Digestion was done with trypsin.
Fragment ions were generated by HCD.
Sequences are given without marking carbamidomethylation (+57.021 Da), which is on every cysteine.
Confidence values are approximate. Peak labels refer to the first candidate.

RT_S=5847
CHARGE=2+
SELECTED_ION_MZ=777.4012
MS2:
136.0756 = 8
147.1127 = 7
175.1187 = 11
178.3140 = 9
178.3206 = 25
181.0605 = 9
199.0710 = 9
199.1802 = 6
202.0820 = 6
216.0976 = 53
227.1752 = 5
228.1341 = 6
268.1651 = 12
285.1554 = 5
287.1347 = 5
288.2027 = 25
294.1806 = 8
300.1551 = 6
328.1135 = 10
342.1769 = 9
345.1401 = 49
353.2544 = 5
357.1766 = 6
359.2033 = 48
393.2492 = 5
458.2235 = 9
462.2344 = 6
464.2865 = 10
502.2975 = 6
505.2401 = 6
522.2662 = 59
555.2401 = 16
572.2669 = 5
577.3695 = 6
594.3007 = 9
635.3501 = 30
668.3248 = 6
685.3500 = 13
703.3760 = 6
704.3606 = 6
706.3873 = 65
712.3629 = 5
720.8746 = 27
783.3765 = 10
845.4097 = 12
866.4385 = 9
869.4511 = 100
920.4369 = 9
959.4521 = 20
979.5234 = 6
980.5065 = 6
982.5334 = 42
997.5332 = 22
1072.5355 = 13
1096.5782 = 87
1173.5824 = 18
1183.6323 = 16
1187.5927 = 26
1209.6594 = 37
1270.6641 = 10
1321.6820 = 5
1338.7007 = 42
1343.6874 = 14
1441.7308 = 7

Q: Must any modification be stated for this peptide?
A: No, there is none to report.

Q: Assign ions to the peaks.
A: 175.1187 y1, 359.2033 y3, 522.2662 y4, 635.3501 y5, 706.3873 y6, 869.4511 y7, 982.5334 y8, 1096.5782 y9, 1209.6594 y10, 1338.7007 y11, 216.0976 b2, 345.1401 b3, 458.2235 b4, 572.2669 b5, 685.3500 b6, 342.1769 y3-NH3, 505.2401 y4-NH3, 1321.6820 y11-NH3, 199.0710 b2-NH3, 328.1135 b3-NH3, 555.2401 b5-NH3, 668.3248 b6-NH3, 228.1341 internal LN, 357.1766 internal ELN, 462.2344 internal NLYA, 136.0756 imm(Y)

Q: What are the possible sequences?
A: SQELNLYAIYPSR (0.99)

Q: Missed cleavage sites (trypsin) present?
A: Missed cleavages: none.